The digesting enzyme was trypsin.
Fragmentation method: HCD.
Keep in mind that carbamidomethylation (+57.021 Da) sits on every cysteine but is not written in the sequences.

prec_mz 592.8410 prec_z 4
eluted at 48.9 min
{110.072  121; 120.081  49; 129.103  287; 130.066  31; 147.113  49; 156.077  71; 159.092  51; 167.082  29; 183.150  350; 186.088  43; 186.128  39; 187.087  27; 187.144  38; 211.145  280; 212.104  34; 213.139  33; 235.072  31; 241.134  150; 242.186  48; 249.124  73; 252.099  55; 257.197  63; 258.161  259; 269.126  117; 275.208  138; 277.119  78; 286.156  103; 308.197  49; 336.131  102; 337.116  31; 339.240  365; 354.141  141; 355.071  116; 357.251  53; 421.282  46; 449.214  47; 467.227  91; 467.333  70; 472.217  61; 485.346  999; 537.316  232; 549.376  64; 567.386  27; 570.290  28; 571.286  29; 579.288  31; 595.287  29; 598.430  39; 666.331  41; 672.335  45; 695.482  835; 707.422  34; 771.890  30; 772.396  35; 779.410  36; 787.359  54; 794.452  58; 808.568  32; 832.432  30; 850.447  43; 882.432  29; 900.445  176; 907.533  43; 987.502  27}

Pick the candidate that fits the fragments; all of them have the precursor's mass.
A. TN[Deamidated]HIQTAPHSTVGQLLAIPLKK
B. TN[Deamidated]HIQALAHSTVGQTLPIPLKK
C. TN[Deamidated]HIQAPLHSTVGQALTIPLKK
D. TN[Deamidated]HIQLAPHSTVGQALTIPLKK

The answer is B, TN[Deamidated]HIQALAHSTVGQTLPIPLKK. Matching the b and y ions to the spectrum gives 9 for A, 12 for B, 8 for C and 8 for D.

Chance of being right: 0.99
Explained peaks: 147.113 -> y1 +K | 275.208 -> y2 +K | 485.346 -> y4 +PL | 598.430 -> y5 +I | 695.482 -> y6 +P | 808.568 -> y7 +L | 354.141 -> b3 +TN[Deamidated]H | 467.227 -> b4 +I | 595.287 -> b5 +Q | 779.410 -> b7 +AL | 850.447 -> b8 +A | 987.502 -> b9 +H | 129.103 -> y1-18 | 257.197 -> y2-18 | 467.333 -> y4-18 | 336.131 -> b3-18 | 337.116 -> b3-17 | 449.214 -> b4-18 | 832.432 -> b8-18 | 579.288 -> b11-18^2+ | 771.890 -> b15-18^2+ | 183.150 -> LP-28 internal | 186.088 -> GQ internal | 211.145 -> LP internal | 242.186 -> LK internal | 308.197 -> PIP internal | 339.240 -> PLK internal | 421.282 -> LPIP internal | 549.376 -> PIPLK internal | 110.072 -> immonium H | 772.396 -> b15-18^2+ isotope